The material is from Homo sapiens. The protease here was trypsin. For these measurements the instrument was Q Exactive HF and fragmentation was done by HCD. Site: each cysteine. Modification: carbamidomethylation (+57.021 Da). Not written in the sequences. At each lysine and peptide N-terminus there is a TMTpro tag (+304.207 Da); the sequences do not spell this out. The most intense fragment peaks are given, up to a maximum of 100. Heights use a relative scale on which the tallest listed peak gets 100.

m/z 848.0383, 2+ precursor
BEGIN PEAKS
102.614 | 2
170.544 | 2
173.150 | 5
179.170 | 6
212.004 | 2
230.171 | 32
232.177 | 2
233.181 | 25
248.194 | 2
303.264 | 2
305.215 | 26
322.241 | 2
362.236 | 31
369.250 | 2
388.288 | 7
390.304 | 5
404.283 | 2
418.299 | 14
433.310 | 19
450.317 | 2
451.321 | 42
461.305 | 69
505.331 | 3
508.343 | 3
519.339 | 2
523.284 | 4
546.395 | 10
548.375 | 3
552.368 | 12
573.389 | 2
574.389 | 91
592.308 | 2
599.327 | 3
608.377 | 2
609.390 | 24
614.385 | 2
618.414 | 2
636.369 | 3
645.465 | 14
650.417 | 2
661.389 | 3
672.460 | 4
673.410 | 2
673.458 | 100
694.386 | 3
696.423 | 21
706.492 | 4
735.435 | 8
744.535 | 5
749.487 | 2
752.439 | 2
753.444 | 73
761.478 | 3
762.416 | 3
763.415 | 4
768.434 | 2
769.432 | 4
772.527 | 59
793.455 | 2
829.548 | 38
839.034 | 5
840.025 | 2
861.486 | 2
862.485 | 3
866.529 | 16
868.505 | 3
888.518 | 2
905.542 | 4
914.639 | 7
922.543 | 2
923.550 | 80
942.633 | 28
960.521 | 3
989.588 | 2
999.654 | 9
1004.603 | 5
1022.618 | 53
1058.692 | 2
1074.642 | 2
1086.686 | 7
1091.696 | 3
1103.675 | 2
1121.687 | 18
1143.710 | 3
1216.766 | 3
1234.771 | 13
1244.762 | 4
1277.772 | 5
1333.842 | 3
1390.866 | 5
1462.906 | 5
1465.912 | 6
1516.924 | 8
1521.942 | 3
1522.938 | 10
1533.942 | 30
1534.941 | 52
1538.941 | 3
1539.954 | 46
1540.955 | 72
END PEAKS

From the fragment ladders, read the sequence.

Charge 2+ and m/z 848.0383 put the neutral mass of the precursor at 1694.062 Da.

y-ion series, C-terminus onward, starting at 19.018 (water plus a proton):
y1 451.321: +432.303 = K(+304.21)
y2 552.368: +101.047 = T
y3 609.390: +57.022 = G
y4 696.423: +87.033 = S
y5 753.444: +57.021 = G
y6 866.529: +113.085 = L/I
y7 923.550: +57.021 = G
y8 1022.618: +99.068 = V
y9 1121.687: +99.069 = V
y10 1234.771: +113.084 = L/I
y11 1333.842: +99.071 = V
End of the y ladder to MH+: 361.23 = G with the terminal +304.21

b series, read from the N-terminus, starting from a proton (1.007):
b1 362.236: +361.229 = G with the terminal +304.21
b2 461.305: +99.069 = V
b3 574.389: +113.084 = L/I
b4 673.458: +99.069 = V
b5 772.527: +99.069 = V
b6 829.548: +57.021 = G
b7 942.633: +113.085 = L/I
b8 999.654: +57.021 = G
b9 1086.686: +87.032 = S
b10 1143.710: +57.024 = G
b11 1244.762: +101.052 = T
What remains between the final b ion and the whole peptide (MH+, less water)? 432.30 = K(+304.21)

We match the spectrum to GVLVVGIGSGTK, calculated mass 1694.059 Da. The ladders do not distinguish L from I.

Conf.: 99%
Fragment annotation: 451.32: y1, 552.37: y2, 609.39: y3, 696.42: y4, 753.44: y5, 866.53: y6, 923.55: y7, 1022.62: y8, 1121.69: y9, 1234.77: y10, 1333.84: y11, 362.24: b1, 461.31: b2, 574.39: b3, 673.46: b4, 772.53: b5, 829.55: b6, 942.63: b7, 999.65: b8, 1086.69: b9, 1143.71: b10, 1244.76: b11, 735.44: y5-H2O, 905.54: y7-H2O, 1004.60: y8-H2O, 1103.68: y9-H2O, 1216.77: y10-H2O, 433.31: a2, 546.40: a3, 645.47: a4, 744.54: a5, 914.64: a7, 1058.69: a9, 839.03: p-H2O²⁺, 369.25: internal-LVVG, 305.22: whole tag